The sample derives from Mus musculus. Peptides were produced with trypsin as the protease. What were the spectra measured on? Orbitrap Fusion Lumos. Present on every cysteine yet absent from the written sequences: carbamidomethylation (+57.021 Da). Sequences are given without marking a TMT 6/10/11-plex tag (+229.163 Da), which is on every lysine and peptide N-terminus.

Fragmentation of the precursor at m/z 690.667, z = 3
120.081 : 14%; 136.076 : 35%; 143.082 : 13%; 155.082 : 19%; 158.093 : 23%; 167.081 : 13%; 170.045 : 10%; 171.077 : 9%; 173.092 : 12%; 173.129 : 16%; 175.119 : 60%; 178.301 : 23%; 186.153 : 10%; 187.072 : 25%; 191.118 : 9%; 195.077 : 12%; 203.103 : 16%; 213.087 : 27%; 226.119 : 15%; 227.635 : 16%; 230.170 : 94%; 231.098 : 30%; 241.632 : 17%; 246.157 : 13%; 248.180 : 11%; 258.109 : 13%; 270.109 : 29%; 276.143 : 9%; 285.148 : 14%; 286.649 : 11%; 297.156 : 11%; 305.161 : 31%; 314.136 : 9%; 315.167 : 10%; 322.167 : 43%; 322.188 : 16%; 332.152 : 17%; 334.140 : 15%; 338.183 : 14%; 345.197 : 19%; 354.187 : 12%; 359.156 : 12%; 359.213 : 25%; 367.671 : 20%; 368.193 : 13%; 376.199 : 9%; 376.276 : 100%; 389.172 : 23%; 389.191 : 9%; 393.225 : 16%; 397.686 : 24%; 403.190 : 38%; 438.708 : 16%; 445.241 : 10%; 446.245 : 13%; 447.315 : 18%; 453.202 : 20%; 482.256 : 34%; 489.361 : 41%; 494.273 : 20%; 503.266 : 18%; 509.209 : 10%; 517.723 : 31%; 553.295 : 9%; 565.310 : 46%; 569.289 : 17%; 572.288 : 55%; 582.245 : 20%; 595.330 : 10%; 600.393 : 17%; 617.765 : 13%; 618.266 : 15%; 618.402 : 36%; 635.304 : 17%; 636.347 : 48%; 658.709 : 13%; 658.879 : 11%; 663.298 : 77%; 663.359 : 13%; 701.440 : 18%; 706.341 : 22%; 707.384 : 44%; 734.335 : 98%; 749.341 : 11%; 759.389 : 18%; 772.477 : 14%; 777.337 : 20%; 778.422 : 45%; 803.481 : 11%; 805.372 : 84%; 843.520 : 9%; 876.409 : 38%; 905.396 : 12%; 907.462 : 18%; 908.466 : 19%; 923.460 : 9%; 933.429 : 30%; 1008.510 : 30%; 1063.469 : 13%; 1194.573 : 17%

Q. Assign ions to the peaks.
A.
mz,ion
175.119,y1
322.188,y2
393.225,y3
494.273,y4
565.310,y5
636.347,y6
707.384,y7
778.422,y8
907.462,y9
1008.510,y10
1194.573,y12
359.213,b1
446.245,b2
503.266,b3
663.298,b4
734.335,b5
805.372,b6
876.409,b7
933.429,b8
158.093,y1-NH3
305.161,y2-NH3
376.199,y3-NH3
635.304,a4
706.341,a5
258.109,AGE internal
315.167,AAAT internal
359.156,AGET internal
120.081,immonium F
230.170,cleaved tag
908.466,y9 13C

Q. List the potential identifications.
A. ESGCAAAGETEAAAATAFR
Assignment confidence: 99%
Other possibilities: none close

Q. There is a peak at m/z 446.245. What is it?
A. m/z 446.245 is labelled b2, which refers to the first 2 residues (ES), charge 1+.